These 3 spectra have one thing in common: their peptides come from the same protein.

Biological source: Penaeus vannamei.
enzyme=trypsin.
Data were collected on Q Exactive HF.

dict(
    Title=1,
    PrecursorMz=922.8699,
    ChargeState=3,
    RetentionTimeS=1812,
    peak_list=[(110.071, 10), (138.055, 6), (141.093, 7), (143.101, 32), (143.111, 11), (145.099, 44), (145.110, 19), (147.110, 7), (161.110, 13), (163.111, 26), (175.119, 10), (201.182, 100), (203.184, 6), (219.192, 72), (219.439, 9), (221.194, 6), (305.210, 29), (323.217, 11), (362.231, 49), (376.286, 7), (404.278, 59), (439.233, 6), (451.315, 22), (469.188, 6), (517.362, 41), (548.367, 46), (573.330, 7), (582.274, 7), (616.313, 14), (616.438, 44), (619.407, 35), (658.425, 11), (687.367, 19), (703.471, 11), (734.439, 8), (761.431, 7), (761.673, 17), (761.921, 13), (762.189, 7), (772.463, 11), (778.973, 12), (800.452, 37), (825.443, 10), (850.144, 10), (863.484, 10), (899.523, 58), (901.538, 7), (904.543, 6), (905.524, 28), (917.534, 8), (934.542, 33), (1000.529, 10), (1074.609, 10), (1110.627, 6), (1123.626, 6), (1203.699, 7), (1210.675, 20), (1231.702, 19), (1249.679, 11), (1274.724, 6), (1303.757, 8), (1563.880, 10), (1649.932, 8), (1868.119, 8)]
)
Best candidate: [+304.2054]-GPNNLVPQK[+304.2054]PLHEDAPK[+304.2054] [0.99]
Ions assigned: H immonium (110.071); tag ion (305.210); b1+ (362.231); y1+ (451.315); y2+ (548.367); b3+ (573.330); y3+ (619.407); b4+ (687.367); y4+ (734.439); a5+ (772.463); b9++ (778.973); b5+ (800.452); y5+ (863.484); b6+ (899.523); y11++ (934.542); y6+ (1000.529); b14++ (1074.609); y8+ (1210.675); y11+ (1868.119)

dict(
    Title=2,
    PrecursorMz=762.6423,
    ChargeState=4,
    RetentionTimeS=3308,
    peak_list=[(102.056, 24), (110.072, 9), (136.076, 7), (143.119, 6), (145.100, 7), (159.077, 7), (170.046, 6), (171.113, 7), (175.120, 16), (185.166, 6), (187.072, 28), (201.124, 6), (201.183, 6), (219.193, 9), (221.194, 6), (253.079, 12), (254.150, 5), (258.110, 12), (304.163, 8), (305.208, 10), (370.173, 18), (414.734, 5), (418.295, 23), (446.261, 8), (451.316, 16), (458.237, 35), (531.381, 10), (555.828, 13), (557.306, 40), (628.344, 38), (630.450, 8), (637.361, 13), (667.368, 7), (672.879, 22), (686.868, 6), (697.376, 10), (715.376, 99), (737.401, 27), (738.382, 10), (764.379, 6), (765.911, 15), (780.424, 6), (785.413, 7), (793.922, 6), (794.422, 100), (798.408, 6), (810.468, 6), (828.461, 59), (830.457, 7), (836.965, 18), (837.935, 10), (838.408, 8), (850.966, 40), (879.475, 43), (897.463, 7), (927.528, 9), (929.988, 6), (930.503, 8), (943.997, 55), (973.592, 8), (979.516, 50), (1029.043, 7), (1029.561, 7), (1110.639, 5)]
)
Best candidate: [+304.2054]-IIVVEDHYAEGGIGEAVLSAVAMERD [0.99]
Ions assigned: E immonium (102.056); H immonium (110.072); Y immonium (136.076); GI-CO internal (143.119); SA internal (159.077); GI internal (171.113); EG internal (187.072); LS internal (201.124); AEG internal (258.110); b1+ (418.295); b2+ (531.381); b7++ (555.828); b3+ (630.450); b8++ (637.361); b9++ (672.879); b10++ (737.401); b11++ (765.911); b12-H2O++ (785.413); b12++ (794.422); b13++ (850.966); b14++ (879.475); b15++ (943.997); b6+ (973.592); b16++ (979.516); b17++ (1029.043); b7+ (1110.639)

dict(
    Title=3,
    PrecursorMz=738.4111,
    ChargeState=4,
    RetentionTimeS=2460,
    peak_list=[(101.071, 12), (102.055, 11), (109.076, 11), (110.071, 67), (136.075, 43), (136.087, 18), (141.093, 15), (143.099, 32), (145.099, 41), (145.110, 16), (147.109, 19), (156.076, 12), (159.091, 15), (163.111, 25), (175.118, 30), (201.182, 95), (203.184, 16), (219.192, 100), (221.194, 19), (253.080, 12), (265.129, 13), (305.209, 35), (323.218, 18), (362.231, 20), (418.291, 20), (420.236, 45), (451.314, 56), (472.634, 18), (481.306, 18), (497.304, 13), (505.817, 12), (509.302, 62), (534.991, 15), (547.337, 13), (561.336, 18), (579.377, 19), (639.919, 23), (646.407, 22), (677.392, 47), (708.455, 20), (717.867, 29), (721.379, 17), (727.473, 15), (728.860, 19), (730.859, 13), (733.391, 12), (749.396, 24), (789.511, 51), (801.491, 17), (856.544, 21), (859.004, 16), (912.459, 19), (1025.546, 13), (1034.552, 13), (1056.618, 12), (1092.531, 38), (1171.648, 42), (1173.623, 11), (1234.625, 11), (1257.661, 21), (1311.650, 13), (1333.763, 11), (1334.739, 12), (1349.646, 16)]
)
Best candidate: [+304.2054]-GFPAIEDAEN[+0.9840]WHGK[+304.2054]PLGAK[+304.2054] [0.95]
Ions assigned: E immonium (102.055); H immonium (110.071); W immonium (159.091); b1+ (362.231); y1+ (451.314); y8+++ (472.634); a2+ (481.306); b2+ (509.302); y3+ (579.377); y7++ (639.919); b4+ (677.392); y8++ (708.455); b14+++ (721.379); y5+ (789.511); y9++ (801.491); y10++ (859.004); b7+ (1034.552); b9+ (1234.625); b10+ (1349.646)

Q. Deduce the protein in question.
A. transketolase (C7M84_021151, A0A423SA92).

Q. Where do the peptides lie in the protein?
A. GFPAIEDAENWHGKPLGAK (250-268), GPNNLVPQKPLHEDAPK (284-300), IIVVEDHYAEGGIGEAVLSAVAMERD (561-586).

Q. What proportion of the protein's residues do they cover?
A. 62/627 residues (10%).